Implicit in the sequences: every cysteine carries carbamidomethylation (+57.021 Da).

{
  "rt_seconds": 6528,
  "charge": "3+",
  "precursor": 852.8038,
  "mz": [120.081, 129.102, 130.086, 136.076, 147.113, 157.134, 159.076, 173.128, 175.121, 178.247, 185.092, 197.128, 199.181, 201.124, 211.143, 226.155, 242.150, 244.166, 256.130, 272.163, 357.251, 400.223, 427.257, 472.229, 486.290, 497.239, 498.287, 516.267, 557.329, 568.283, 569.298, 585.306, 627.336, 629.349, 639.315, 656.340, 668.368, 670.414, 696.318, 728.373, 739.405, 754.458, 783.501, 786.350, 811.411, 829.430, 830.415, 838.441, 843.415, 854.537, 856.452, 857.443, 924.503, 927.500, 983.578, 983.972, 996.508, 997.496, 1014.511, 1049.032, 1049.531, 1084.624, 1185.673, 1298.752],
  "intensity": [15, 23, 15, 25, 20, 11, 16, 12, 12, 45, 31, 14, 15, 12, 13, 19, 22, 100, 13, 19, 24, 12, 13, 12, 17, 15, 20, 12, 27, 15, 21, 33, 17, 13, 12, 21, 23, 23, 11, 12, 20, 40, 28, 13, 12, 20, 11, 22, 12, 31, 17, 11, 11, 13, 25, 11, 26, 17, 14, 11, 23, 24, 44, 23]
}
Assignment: SALQNAASIASMLLTTEAIIAEIPK
Estimated probability: 99%
Mods: none; Molecular formula: C112H194N28O37S; Calculated mass: 2555.3880 Da; Error: +0.6 ppm; Intensity explained: 60%; Bonds covered: 20 of 24; Observed mass: 2555.390 Da; Residues the ladder does not order: S1-A2, N5-A6, S8-I9, M12-L13
Fragment ions: 244.17 (y2) | 1185.67 (y11) | 585.31 (b6) | 854.54 (y8) | 783.50 (y7) | 557.33 (y5) | 996.51 (b11-H2O) | 983.58 (y9) | 1084.62 (y10) | 357.25 (y3) | 670.41 (y6) | 129.10 (y1-H2O) | 1298.75 (y12) | 242.15 (internal-LQ) | 838.44 (b9-H2O) | 656.34 (b7) | 147.11 (y1) | 226.16 (y2-H2O) | 272.16 (b3) | 856.45 (b9) | 486.29 (y4) | 997.50 (b11-NH3) | 159.08 (b2) | 130.09 (y1-NH3) | 568.28 (b6-NH3) | 497.24 (b5-NH3) | 1014.51 (b11) | 927.50 (b10) | 211.14 (internal-IP) | 427.26 (internal-EAII) | 639.32 (b7-NH3) | 400.22 (b4) | 201.12 (internal-SI) | 173.13 (internal-SI-CO)

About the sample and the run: Material from Moorella thermoacetica ATCC 39073 was analysed. Conditions of this sample: strain: ATCC 39073. The proteins had been digested by trypsin. The measurements used Orbitrap Fusion Lumos as the mass spectrometer and HCD for fragmentation.